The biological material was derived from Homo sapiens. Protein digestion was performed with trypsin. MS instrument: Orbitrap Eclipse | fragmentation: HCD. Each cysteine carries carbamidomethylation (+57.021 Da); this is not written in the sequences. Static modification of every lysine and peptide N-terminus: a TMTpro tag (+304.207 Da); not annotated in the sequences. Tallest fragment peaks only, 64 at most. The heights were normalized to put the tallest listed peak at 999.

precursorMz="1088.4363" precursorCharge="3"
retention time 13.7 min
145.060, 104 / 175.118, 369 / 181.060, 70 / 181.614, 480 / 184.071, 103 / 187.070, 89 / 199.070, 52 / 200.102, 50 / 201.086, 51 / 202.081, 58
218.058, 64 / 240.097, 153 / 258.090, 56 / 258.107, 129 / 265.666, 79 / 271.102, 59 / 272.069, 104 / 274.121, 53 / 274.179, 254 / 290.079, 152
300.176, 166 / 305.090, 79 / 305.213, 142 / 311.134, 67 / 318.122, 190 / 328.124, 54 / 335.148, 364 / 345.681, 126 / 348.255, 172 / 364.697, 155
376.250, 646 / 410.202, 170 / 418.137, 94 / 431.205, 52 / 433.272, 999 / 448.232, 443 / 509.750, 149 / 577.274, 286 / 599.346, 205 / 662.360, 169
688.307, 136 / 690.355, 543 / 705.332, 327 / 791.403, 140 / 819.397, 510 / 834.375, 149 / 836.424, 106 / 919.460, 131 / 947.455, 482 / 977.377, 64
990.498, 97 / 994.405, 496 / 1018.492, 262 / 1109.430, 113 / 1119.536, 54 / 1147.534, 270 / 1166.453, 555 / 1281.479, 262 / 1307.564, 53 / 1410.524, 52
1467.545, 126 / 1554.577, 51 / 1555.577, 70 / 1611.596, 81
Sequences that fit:
- AGPCEQAECGSGGSGSGEDGDCEQELCR (prob. 0.99)
Molecular formula: C117[13C]7H196N38[15N]2O55S4
Intensity explained: 82%
Bond coverage: 22 of 27
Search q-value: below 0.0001
Protein: Agrin (AGRN, O00468)
Location: 661-688
Taxon: Homo sapiens
Stretches of unproven order: P3-C4, G10-S14
Fragment assignments:
175.118 y1
335.148 y2
448.232 y3
577.274 y4
705.332 y5
834.375 y6
994.405 y7
1109.430 y8
1166.453 y9
1281.479 y10
1410.524 y11
1467.545 y12
1554.577 y13
1611.596 y14
376.250 b1
433.272 b2
690.355 b4
819.397 b5
947.455 b6
1018.492 b7
1147.534 b8
1307.564 b9
318.122 y2-NH3
431.205 y3-NH3
688.307 y5-NH3
977.377 y7-NH3
348.255 a1
662.360 a4
791.403 a5
919.460 a6
990.498 a7
1119.536 a8
145.060 int GS
184.071 int GSG-H2O
187.070 int GE
200.102 int QA
201.086 int AE
202.081 int GSG
218.058 int CG
240.097 int EQ-H2O
258.090 int PC
258.107 int EQ
272.069 int CE-H2O
274.121 int LC
290.079 int CE
305.090 int CGS
418.137 int CEQ
305.213 tag ion
1555.577 y13 M+1